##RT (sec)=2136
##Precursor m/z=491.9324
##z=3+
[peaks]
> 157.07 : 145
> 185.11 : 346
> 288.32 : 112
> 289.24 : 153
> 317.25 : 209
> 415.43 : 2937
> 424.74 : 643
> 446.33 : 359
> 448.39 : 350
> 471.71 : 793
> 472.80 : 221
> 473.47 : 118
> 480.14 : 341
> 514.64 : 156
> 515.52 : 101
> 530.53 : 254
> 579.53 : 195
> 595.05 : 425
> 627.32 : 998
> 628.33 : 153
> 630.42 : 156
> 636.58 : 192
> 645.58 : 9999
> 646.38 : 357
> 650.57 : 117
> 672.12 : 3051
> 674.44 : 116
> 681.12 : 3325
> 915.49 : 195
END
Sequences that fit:
1. IATEDDAKDIAALK 99%
Modified residues: none | Elemental formula: C63H108N16O24 | Theoretical neutral mass: 1472.7722 Da | Precursor mass error: +2.1 ppm | Bonds covered: 3 of 13 | Order taken from the database: E4-K14
Annotation:
ion	m/z
b2+	185.11
b4+ or y8++	415.43
y11++	595.05
b6-H2O+	627.32
b6-H2O+ M+1	628.33
y12++ or b6+	645.58
y13-H2O++	672.12
y13++	681.12

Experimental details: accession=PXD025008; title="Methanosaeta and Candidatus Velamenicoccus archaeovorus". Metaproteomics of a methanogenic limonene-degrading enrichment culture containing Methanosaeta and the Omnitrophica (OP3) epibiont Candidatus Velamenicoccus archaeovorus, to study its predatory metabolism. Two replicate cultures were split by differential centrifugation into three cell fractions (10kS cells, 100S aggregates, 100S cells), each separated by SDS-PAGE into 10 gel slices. Experimental condition: run type: fraction series; organism: Methanosaeta and Candidatus Velamenicoccus archaeovorus (enrichment culture); material: cells; medium: methanogenic medium with limonene as carbon source; fraction: gel slice 10. Digestion enzyme: trypsin. MS/MS on LTQ Orbitrap Velos, fragmentation by CID. Fragment tolerance: 0.5 m/z.